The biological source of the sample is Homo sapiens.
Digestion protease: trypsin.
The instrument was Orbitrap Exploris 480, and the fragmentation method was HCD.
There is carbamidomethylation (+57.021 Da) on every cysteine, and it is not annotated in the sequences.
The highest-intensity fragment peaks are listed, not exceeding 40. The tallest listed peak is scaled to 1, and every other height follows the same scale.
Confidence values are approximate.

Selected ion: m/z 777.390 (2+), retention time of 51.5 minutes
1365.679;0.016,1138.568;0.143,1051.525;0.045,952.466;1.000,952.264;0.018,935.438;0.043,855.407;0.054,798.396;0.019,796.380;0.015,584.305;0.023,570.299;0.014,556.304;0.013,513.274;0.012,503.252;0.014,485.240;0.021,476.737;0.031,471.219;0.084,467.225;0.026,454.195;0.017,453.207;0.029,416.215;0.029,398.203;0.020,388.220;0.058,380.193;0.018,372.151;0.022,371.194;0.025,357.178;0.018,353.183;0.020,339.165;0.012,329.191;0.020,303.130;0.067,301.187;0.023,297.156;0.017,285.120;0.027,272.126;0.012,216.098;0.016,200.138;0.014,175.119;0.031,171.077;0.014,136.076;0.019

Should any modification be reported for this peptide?
None.

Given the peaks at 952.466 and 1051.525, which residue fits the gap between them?
A difference of 99.059 is observed; it matches valine (V), residue mass 99.068.

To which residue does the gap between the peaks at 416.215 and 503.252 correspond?
Between the peaks lies a gap of 87.037, matching serine (S), for which the residue mass is 87.032.

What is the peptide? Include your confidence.
  STGGISVPGPMGPSGPR	0.99

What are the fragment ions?
175.119 y1; 329.191 y3; 513.274 y5; 570.299 y6; 798.396 y8; 855.407 y9; 952.466 y10; 476.737 y10++; 1051.525 y11; 1365.679 y15; 303.130 b4; 416.215 b5; 503.252 b6; 1138.568 b13; 935.438 y10-NH3; 171.077 b2-H2O; 285.120 b4-H2O; 398.203 b5-H2O; 485.240 b6-H2O; 584.305 b7-H2O; 388.220 a5; 216.098 int TGG; 339.165 int PSGP

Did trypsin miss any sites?
It has none.

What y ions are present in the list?
y1, y3, y5, y6, y8, y9, y10, y11 and y15.

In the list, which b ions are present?
b4, b5, b6 and b13.